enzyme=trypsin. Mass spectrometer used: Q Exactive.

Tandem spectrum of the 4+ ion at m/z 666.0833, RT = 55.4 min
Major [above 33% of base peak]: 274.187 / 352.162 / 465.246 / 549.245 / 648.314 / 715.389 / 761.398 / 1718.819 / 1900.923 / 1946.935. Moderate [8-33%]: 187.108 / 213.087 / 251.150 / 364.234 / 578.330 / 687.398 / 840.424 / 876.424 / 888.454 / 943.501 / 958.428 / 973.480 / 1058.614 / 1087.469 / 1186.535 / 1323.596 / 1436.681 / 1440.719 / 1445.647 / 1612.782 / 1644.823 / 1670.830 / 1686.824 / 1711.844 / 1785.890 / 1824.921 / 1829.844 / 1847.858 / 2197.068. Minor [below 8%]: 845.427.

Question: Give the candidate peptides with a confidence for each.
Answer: DVHLIHVEPERDFTPDLVC(+57.02)DVR (confidence 99%)

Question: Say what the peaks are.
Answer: 274.187 -> y2; 549.245 -> y4; 648.314 -> y5; 761.398 -> y6; 876.424 -> y7; 973.480 -> y8; 1718.819 -> y14; 1847.858 -> y15; 1946.935 -> y16; 2197.068 -> y18; 352.162 -> b3; 465.246 -> b4; 578.330 -> b5; 715.389 -> b6; 943.501 -> b8; 1440.719 -> b12; 1785.890 -> b15; 1900.923 -> b16; 1829.844 -> y15-H2O; 1670.830 -> b14-H2O; 187.108 -> a2; 687.398 -> a6; 213.087 -> PD internal; 251.150 -> HL internal; 364.234 -> HLI internal

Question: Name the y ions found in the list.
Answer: y2, y4, y5, y6, y7, y8, y14, y15, y16 and y18.

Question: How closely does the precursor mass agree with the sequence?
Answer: The m/z calculates to 666.0827, so the error is +0.9 ppm.

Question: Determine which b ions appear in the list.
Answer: b3, b4, b5, b6, b8, b12, b15 and b16.